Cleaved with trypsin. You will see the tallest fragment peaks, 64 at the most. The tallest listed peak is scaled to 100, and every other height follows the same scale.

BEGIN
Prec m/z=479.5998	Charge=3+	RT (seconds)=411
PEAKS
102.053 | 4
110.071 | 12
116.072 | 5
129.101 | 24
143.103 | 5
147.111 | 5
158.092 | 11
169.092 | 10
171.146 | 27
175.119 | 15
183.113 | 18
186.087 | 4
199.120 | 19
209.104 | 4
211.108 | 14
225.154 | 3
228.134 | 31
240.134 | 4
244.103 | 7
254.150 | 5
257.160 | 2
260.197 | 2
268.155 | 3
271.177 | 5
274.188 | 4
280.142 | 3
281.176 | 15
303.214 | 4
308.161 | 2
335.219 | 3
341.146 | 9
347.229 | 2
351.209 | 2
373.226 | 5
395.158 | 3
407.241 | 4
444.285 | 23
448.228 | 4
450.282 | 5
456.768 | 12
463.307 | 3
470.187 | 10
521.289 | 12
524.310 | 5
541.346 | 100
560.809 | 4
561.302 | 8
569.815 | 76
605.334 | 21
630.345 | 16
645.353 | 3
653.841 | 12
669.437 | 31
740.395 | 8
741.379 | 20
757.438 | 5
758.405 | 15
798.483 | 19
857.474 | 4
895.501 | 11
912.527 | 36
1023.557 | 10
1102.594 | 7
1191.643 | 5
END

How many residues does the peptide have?
A total of 13 residues.

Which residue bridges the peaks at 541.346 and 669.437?
The spacing of 128.091 matches lysine (K), whose residue mass is 128.095.

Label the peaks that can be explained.
y1-17	158.09
y1	175.12
internal NA	186.09
b2-17	211.11
b2	228.13
y2-17	257.16
y5^2	271.18
y2	274.19
internal PEN	341.15
y8^2	456.77
internal PENE	470.19
y9^2	521.29
y5	541.35
y10-18^2	560.81
y10-17^2	561.30
y10^2	569.82
y11^2	605.33
y12-17^2	653.84
y6	669.44
y7	798.48
y8-17	895.50
y8	912.53
y9-18	1023.56
y11-18	1191.64

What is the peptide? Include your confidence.
LNAPENEKPAVVR
Reliability: confident, 99%
Other possibilities: none found

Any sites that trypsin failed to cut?
None present.

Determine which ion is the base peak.
m/z 541.346 is identified as y5, representing the last 5 residues (PAVVR), charge 1+.

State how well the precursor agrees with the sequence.
m/z calculated: 479.6001. Resulting error: -0.5 ppm.